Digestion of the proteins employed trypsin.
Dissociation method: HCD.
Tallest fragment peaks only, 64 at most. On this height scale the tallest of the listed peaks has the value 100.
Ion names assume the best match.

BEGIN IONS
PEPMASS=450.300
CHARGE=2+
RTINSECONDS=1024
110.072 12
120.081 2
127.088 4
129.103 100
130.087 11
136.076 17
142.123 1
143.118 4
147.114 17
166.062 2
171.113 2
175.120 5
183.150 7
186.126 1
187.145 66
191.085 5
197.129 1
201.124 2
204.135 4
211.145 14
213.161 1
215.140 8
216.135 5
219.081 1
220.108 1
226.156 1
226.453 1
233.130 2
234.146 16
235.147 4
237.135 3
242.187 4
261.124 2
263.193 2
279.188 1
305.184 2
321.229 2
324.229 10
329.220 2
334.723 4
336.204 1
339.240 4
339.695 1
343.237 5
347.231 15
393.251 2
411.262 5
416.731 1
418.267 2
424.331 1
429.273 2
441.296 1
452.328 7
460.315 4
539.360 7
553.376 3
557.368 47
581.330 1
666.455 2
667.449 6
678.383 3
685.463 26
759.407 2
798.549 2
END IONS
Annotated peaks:
147.114 y1
234.146 y2
347.231 y3
460.315 y4
557.368 y5
279.188 y5 2+
685.463 y6
798.549 y7
215.140 b2
343.237 b3
553.376 b5
666.455 b6
129.103 y1-H2O
130.087 y1-NH3
216.135 y2-H2O
329.220 y3-H2O
539.360 y5-H2O
667.449 y6-H2O
334.723 y6-NH3 2+
197.129 b2-H2O
187.145 a2
441.296 prec-H2O 2+
183.150 PI-CO internal
201.124 LS internal
211.145 PI internal
226.156 KP internal
242.187 LK internal
324.229 PIL internal
339.240 LKP internal
411.262 PILS internal
452.328 LKPI internal
Suggested sequence: TLKPILSK - near certain, 99%
Modified residues: none
Molecular formula: C42H78N10O11
Calculated mass: 898.5852 Da
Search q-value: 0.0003
Measured neutral mass: 898.585 Da
Order taken from the database: none